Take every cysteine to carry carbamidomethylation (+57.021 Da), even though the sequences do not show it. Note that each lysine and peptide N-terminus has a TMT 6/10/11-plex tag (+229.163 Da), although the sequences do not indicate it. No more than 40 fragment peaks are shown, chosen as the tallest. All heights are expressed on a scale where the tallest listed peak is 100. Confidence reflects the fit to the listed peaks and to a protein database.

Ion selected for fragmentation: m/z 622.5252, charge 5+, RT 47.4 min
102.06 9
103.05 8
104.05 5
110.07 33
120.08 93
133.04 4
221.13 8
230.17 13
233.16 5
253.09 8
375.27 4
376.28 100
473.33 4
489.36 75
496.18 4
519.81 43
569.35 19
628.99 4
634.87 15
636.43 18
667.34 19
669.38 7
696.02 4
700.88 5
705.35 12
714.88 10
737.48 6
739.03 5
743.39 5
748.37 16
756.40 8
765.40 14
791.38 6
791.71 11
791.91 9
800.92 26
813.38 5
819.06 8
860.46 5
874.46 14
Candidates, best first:
1. LVRPEVDVMCTAFHDNEETFLK | very strong
Chemical formula: C132[13C]8H220N32[15N]2O41S2
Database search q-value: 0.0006
Protein: Albumin (ALB, P02768)
Residues: 139-160
Organism: Homo sapiens
Observed mass: 3107.590 Da
Peak labels:
102.06 9 immonium E
103.05 8 ?
104.05 5 immonium M
110.07 33 immonium H
120.08 93 immonium F
133.04 4 immonium C(cam)
221.13 8 ?
230.17 13 intact tag
233.16 5 ?
253.09 8 HD internal
375.27 4 ?
376.28 100 y1
473.33 4 ?
489.36 75 y2
496.18 4 HDNE internal
519.81 43 b7^2+
569.35 19 b8^2+
628.99 4 b14^3+
634.87 15 b9^2+
636.43 18 y3
667.34 19 b15^3+
669.38 7 ?
696.02 4 ?
700.88 5 ?
705.35 12 b16^3+
714.88 10 b10^2+
737.48 6 y4
739.03 5 ?
743.39 5 ?
748.37 16 b17^3+
756.40 8 b11-H2O^2+
765.40 14 b11^2+
791.38 6 b18^3+
791.71 11 b18^3+ iso1
791.91 9 b12-H2O^2+
800.92 26 b12^2+
813.38 5 ?
819.06 8 ?
860.46 5 ?
874.46 14 b13^2+

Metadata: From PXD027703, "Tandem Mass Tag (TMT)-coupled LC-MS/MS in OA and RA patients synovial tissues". Source species: Homo sapiens. Recorded for this sample: run type: fraction series; material: synovial tissue; mixed groups: rheumatoid arthritis pools and osteoarthritis pools; extract: high pH reversed-phase peptide fraction. Digest: trypsin. Acquisition: HCD on Q Exactive.